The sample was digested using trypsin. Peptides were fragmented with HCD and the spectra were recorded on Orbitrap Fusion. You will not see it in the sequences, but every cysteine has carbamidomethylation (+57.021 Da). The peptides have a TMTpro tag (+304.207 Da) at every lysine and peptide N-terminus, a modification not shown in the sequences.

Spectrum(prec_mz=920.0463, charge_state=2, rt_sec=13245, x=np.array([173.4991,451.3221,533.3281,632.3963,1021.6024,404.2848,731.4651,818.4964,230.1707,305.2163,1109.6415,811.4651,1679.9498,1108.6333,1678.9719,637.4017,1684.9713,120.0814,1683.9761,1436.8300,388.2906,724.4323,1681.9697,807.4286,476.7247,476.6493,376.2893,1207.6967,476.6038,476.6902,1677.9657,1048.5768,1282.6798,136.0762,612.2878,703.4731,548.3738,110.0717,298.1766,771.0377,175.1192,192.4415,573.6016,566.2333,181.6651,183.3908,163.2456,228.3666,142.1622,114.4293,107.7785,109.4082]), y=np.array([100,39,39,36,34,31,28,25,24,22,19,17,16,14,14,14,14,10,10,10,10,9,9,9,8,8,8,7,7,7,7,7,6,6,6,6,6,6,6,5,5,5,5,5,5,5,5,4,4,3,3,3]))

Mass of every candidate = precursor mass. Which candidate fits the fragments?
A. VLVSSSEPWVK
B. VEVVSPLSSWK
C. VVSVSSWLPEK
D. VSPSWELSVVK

(B)
b and y ions matched: 3 for A, 12 for B, 2 for C and 2 for D.

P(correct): 0.99
Matched peaks:
- internal SPL, 298.1766
- whole tag, 305.2163
- a1, 376.2893
- b1, 404.2848
- y1, 451.3221
- b2, 533.3281
- b3, 632.3963
- y2, 637.4017
- a4, 703.4731
- y3, 724.4323
- b4, 731.4651
- y4, 811.4651
- b5, 818.4964
- y6, 1021.6024
- y7, 1108.6333
- y7 iso1, 1109.6415
- y8, 1207.6967